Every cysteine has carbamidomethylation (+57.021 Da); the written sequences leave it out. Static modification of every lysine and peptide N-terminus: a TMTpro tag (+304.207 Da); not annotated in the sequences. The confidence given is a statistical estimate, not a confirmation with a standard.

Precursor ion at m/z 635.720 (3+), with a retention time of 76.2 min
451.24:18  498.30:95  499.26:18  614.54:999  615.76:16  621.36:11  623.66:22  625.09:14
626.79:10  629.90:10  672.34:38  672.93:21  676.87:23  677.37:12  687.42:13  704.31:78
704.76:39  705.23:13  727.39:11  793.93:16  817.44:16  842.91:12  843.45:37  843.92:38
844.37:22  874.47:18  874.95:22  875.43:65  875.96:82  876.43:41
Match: M[Oxidation]TPPIKDLLPR
Reliability: 0.90
Close rivals: none
Elemental formula: C74[13C]14H151N17[15N]4O22S
Theoretical neutral mass: 1904.1414 Da
Bonds covered: 2 of 10
Protein: Splicing factor 3B subunit 1 (SF3B1, O75533)
Position in protein: 1009-1019
Taxon: Homo sapiens
Ion assignments:
| m/z | ion |
|---|---|
| 498.30 | y(4) |
| 499.26 | y(4) iso1 |
| 676.87 | y(9)++ |
| 704.31 | b(7)++ |

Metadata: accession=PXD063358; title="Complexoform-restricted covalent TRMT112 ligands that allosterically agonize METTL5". Biological source: Homo sapiens. Proteolysis: trypsin. For these spectra the fragmentation method was CID. The fragment scans are low resolution (about ±0.5 m/z).